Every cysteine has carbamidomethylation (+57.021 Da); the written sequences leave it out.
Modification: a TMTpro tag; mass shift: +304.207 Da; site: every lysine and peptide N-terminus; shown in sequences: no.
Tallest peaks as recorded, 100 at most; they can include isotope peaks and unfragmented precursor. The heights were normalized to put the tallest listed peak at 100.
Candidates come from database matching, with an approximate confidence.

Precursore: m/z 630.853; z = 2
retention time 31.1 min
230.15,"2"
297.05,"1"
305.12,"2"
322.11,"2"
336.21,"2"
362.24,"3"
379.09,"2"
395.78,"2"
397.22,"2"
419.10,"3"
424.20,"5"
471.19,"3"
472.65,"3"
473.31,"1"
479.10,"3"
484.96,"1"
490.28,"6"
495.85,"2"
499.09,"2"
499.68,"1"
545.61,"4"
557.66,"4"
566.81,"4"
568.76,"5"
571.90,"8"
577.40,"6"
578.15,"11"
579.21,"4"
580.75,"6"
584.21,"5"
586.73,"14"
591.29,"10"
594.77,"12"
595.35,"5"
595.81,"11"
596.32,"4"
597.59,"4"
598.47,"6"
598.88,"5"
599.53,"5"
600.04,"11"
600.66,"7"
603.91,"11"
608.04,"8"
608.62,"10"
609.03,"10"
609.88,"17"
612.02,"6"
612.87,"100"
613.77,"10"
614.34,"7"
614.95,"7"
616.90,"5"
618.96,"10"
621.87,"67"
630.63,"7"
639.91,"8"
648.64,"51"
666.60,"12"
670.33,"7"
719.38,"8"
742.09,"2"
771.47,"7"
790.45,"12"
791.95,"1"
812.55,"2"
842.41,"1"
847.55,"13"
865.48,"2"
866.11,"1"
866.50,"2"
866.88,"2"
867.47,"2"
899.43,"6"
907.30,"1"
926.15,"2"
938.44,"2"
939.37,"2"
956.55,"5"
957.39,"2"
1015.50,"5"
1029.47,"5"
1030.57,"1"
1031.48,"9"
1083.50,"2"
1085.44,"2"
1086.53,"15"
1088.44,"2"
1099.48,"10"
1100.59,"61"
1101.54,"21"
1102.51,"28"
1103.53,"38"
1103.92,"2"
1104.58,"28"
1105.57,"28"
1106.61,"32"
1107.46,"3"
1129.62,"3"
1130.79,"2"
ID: GGATGAAGPAAR [near certain, 99%]
PTMs: only the fixed ones; Formula: C46[13C]7H90N16[15N]2O17; Theoretical neutral mass: 1259.6907 Da; Matched intensity: 24%; Backbone bonds with an ion: 10 of 11; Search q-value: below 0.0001; Source protein: non-specific serine/threonine protein kinase (KY5_2389c, A0A291Q7F2); Organism: Streptomyces formicae; Order taken from the database: P9-A10
Explained peaks: 471.19: y(5); 670.33: y(8); 771.47: y(9); 899.43: y(11); 362.24: b(1); 419.10: b(2); 490.28: b(3); 591.29: b(4); 648.64: b(5); 719.38: b(6); 790.45: b(7); 847.55: b(8); 1015.50: b(10); 1086.53: b(11); 595.35: y(7)-H2O; 621.87: precursor-H2O 2+

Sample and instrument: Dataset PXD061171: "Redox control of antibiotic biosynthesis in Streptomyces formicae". Origin (species): Streptomyces formicae. The sample: material: whole-cell biomass; medium: SFM agar; time: 5 days growth. Protease: trypsin. Instrument = Orbitrap Eclipse; fragmentation = CID. Fragment masses are of low resolution, good to about 0.5 m/z.